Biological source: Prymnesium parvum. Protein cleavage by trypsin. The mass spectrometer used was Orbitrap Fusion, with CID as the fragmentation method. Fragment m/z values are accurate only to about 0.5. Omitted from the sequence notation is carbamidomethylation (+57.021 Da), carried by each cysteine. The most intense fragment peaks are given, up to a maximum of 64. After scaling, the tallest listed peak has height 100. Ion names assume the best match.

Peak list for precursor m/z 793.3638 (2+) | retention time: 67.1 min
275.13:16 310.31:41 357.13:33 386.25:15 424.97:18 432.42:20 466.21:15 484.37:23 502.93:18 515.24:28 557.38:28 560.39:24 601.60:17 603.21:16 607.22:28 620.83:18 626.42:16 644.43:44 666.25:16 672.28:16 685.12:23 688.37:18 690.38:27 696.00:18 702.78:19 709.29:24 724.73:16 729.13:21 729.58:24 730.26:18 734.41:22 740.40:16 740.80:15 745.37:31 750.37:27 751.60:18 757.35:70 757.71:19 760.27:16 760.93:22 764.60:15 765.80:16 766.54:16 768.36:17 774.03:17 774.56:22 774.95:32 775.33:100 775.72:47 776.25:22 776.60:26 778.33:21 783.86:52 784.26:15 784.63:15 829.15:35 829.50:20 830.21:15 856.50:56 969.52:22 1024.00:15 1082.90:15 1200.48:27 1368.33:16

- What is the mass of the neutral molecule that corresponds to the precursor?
  1584.713 Da, which is the difference m/z − 1.00728 multiplied by 2.

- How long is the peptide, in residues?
  14 residues.

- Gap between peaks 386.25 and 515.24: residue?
  The peaks are 128.99 apart, matching glutamate (E) with residue mass 129.04.

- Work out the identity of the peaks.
    386.25 y3 +NPR
  515.24 y4 +E
  644.43 y5 +E
  757.35 y6 +L
  856.50 y7 +V
  969.52 y8 +L
  1200.48 b11
  784.26 p-H2O²⁺

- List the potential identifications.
  AEDDGELVLEENPR
Match confidence: 0.99
Alternatives: none

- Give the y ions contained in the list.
  y3, y4, y5, y6, y7 and y8.

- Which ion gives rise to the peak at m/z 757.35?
  It is y6 at m/z 757.35: the last 6 residues (LEENPR), charge 1+.